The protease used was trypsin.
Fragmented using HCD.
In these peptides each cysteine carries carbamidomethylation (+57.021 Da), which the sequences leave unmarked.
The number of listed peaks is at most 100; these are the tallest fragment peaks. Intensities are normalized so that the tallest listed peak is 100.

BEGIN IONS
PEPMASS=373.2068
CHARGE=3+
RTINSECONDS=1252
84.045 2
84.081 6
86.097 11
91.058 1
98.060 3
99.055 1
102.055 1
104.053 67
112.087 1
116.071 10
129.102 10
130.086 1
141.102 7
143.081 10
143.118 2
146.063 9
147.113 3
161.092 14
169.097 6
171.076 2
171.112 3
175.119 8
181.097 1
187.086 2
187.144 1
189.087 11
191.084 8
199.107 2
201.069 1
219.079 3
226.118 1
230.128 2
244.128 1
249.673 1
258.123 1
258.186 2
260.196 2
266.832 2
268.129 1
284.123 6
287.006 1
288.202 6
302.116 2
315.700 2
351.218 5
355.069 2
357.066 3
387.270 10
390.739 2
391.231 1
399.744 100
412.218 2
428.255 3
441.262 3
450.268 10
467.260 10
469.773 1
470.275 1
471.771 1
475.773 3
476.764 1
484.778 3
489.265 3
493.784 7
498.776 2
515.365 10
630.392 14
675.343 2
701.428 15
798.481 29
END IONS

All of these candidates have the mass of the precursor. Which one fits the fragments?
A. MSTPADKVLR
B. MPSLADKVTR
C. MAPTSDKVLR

A, i.e. MSTPADKVLR. The matched b and y ions number 14 for A, 2 for B and 8 for C.

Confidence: 0.99
Fragment matches: 175.119 y1 | 288.202 y2 | 387.270 y3 | 515.365 y4 | 258.186 y4++ | 630.392 y5 | 315.700 y5++ | 701.428 y6 | 351.218 y6++ | 798.481 y7 | 399.744 y7++ | 266.832 y7+++ | 450.268 y8++ | 493.784 y9++ | 219.079 b2 | 249.673 y4-NH3++ | 390.739 y7-H2O++ | 391.231 y7-NH3++ | 441.262 y8-H2O++ | 484.778 y9-H2O++ | 201.069 b2-H2O | 302.116 b3-H2O | 191.084 a2 | 141.102 internal PA-CO | 161.092 internal ST-CO | 169.097 internal PA | 171.076 internal ST-H2O | 171.112 internal TP-CO | 181.097 internal TP-H2O | 189.087 internal ST | 199.107 internal TP | 244.128 internal DK | 284.123 internal PAD | 412.218 internal PADK | 84.081 immonium K-NH3 | 86.097 immonium L/I | 104.053 immonium M | 112.087 immonium R-NH3